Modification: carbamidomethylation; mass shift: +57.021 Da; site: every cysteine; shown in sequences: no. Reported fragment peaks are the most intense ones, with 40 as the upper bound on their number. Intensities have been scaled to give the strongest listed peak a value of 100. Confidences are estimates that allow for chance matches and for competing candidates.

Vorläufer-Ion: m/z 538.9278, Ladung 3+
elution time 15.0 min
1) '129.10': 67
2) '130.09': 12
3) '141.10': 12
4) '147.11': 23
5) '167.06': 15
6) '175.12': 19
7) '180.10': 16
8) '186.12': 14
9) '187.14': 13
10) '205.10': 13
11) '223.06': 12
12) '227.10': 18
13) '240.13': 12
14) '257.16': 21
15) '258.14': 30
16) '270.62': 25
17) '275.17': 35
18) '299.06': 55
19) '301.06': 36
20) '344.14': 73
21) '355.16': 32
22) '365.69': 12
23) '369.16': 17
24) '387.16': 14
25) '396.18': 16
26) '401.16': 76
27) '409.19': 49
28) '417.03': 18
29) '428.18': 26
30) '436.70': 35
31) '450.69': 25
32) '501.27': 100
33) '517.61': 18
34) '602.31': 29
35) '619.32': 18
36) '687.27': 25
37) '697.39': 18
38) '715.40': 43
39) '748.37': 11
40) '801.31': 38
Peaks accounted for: 501.27 is y4, 401.16 is b6^2+, 344.14 is b5^2+, 129.10 is y1-H2O, 409.19 is b3, 715.40 is y6, 801.31 is b6, 275.17 is y2, 355.16 is int(PEQ), 258.14 is y2-NH3, 602.31 is y5, 450.69 is b7^2+, 687.27 is b5, 270.62 is b4^2+, 147.11 is y1, 257.16 is y2-H2O, 697.39 is y6-H2O, 227.10 is int(PE), 205.10 is b3^2+, 130.09 is y1-NH3
Best hit: RHDMM[+15.9949]NVLTPEQK (prob. 80%); else RHDM[+15.9949]MNVLTPEQK (prob. 15%)
The fragments leave the site open.
Protein match: Periplasmic protein CpxP (VSAL_I2796, B6EN62) | Protein's organism: Aliivibrio salmonicida

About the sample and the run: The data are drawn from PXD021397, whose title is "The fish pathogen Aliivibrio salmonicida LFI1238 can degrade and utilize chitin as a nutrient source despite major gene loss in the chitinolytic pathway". The sample was obtained from Aliivibrio salmonicida LFI1238. Experimental condition: strain: LFI1238; medium: minimal medium with 1% beta-chitin as sole carbon source; time: mid-exponential phase. Cleaved with trypsin. Fragmentation by HCD; spectra measured on Q Exactive.